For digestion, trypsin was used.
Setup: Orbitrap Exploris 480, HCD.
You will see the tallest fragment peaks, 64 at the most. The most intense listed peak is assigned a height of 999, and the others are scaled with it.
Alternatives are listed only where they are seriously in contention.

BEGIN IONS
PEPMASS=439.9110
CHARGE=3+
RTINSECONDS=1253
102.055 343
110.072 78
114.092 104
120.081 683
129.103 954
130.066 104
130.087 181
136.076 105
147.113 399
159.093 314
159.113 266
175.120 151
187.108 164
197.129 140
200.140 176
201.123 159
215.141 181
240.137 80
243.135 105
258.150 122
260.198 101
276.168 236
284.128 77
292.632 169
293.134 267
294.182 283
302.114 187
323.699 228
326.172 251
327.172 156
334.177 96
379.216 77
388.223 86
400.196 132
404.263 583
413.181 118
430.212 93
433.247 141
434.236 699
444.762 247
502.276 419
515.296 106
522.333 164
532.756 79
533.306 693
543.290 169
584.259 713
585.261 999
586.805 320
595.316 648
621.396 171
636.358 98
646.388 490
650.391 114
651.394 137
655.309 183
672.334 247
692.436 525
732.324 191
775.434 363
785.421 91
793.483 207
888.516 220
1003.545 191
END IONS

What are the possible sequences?
KWDLELEKTR (0.99)

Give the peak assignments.
* 434.236 = precursor-NH3^3
* 533.306 = y4
* 595.316 = y9^2
* 404.263 = y3
* 646.388 = y5
* 502.276 = y8^2
* 775.434 = y6
* 102.055 = imm E
* 586.805 = y9-NH3^2
* 159.093 = imm W
* 444.762 = y7^2
* 672.334 = b5
* 276.168 = y2
* 323.699 = y5^2
* 888.516 = y7
* 1003.545 = y8
* 302.114 = internal-WD
* 655.309 = b5-NH3
* 215.141 = internal-LE-CO
* 543.290 = b4
* 175.120 = y1
* 258.150 = y4-H2O^2
* 413.181 = b3-NH3
* 515.296 = y4-H2O
* 243.135 = internal-LE
* 430.212 = b3
* 785.421 = b6
* 388.223 = y6^2
* 379.216 = y6-H2O^2

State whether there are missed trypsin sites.
2: after K1 and K8.